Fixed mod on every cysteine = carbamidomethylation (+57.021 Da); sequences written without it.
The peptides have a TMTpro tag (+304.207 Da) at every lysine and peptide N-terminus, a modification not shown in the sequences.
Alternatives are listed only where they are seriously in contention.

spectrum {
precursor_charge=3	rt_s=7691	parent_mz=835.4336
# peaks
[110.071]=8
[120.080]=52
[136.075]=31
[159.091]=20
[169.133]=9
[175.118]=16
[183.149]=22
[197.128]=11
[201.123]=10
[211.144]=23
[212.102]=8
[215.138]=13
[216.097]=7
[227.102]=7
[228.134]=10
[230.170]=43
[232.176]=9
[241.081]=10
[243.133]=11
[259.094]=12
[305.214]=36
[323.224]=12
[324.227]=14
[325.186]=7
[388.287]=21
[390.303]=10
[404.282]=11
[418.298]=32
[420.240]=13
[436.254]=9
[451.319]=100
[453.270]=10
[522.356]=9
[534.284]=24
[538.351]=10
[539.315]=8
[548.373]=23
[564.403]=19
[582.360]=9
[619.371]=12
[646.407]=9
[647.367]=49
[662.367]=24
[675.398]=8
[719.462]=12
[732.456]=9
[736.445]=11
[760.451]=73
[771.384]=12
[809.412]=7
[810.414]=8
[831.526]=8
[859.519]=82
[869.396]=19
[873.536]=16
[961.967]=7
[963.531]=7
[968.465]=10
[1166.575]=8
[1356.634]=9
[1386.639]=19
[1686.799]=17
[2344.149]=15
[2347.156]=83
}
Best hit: LEDLSESIVNDFAYMK plus a sodium ion in place of a proton (+21.982 Da), site not determined (confidence 40%)
Peak identities: imm F 120.080, imm Y 136.075, cleaved tag 305.214, a1 390.303, b1 418.298, y1 451.319, y2 582.360, b3 662.367, y5 963.531

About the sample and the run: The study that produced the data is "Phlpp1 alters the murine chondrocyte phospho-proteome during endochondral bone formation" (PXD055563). The sample originates from Mus musculus. Sample details: material: chondrocytes; extract: total protein (unenriched); fraction: 04. Protein cleavage by trypsin. The instrument in this experiment was Orbitrap Fusion Lumos.